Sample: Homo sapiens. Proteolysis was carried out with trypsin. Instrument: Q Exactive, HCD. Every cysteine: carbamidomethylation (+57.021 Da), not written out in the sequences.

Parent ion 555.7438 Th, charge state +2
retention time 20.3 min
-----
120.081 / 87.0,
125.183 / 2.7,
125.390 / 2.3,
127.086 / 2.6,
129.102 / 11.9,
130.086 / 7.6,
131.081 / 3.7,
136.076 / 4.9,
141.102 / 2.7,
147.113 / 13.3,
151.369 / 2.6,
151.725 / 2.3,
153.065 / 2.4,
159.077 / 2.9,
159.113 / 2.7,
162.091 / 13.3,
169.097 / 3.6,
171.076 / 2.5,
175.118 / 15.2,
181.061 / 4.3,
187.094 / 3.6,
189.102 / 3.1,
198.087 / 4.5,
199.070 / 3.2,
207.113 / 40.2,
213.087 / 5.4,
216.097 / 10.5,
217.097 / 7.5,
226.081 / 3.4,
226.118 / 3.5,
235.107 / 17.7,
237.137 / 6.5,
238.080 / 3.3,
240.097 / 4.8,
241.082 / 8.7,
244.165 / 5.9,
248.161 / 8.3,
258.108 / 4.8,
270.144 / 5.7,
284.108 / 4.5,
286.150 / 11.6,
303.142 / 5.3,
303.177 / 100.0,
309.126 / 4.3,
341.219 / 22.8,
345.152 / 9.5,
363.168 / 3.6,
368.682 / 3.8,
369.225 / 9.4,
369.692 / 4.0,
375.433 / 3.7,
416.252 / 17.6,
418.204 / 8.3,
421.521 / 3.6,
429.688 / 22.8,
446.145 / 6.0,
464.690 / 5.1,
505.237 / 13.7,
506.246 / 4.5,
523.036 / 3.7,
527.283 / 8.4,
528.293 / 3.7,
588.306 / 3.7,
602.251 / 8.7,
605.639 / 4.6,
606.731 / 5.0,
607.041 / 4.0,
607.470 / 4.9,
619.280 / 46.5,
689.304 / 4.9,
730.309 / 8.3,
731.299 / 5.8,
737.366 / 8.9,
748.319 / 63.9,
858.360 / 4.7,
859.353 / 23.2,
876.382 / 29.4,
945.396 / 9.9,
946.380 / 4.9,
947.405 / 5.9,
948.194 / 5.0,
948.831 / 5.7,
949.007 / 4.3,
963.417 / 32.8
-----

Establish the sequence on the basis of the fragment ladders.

The precursor ion at m/z 555.7438 carries charge 2+, so its neutral mass is 1109.473 Da.

Beginning at water plus a proton (19.018), read the y ions from the C-terminus:
y1 175.118: +156.100 = R
y2 303.177: +128.059 = Q
y3 418.204: +115.027 = D
y4 505.237: +87.033 = S
y5 619.280: +114.043 = N
y6 748.319: +129.039 = E
y7 876.382: +128.063 = Q
y8 963.417: +87.035 = S
Gap between the last y ion and the whole peptide (MH+): 147.06 = F

Stepping through the b ions from the N-terminus, beginning from a proton (1.007):
b2 235.107: +234.100 = a gap that could be A + Y, or F + S, or H + P
b3 363.168: +128.061 = Q

Match: FSQENSDQR, calculated mass 1109.474 Da.

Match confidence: 99%
Peak identities: [(175.12, "y1"), (303.18, "y2"), (418.20, "y3"), (505.24, "y4"), (619.28, "y5"), (748.32, "y6"), (876.38, "y7"), (963.42, "y8"), (235.11, "b2"), (363.17, "b3"), (286.15, "y2-17"), (602.25, "y5-17"), (730.31, "y6-18"), (731.30, "y6-17"), (859.35, "y7-17"), (429.69, "y7-18^2"), (945.40, "y8-18"), (946.38, "y8-17"), (217.10, "b2-18"), (345.15, "b3-18"), (207.11, "a2"), (198.09, "internal SQ-18"), (216.10, "internal SQ"), (240.10, "internal QE-18"), (258.11, "internal QE"), (120.08, "F immonium")]